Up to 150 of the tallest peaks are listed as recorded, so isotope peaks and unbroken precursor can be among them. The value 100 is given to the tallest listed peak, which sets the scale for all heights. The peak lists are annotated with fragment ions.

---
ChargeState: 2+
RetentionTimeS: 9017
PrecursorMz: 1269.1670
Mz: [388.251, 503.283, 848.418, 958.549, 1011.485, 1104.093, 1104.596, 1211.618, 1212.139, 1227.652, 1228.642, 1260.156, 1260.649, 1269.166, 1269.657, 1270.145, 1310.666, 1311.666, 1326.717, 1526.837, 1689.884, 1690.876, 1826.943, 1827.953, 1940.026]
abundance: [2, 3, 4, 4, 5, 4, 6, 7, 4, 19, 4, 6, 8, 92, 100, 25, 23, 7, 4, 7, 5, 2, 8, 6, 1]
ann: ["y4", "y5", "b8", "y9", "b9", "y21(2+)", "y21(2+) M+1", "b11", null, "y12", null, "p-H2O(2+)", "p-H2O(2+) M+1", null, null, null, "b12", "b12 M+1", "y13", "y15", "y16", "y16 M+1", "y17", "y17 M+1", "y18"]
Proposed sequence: DNTPAVIHYSIVPGDKVEVDVAAK (90%)
Modified residues: none; Molecular formula: C113H181N29O37; Mass error: +0.8 ppm; Backbone bonds with an ion: 10 of 23; Protein: Fumarate hydratase class I (PP_0897, Q88PF3); Species: Pseudomonas putida; Measured neutral mass: 2536.319 Da; Residues whose order the peaks leave open: D1-T3, P4-V6, S10-I11, P13-D15, K16-V19, V21-K24

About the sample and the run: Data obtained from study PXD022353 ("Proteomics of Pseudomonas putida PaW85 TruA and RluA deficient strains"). The sample under study is from Pseudomonas putida KT2440. Sample details: strain: PaW85 (KT2440 isogenic); material: whole cells; genotype: truA deletion; medium: M9 glucose + casamino acids; time: mid-log phase. Cleaved with trypsin. The mass spectrometer used for acquisition was LTQ Orbitrap XL.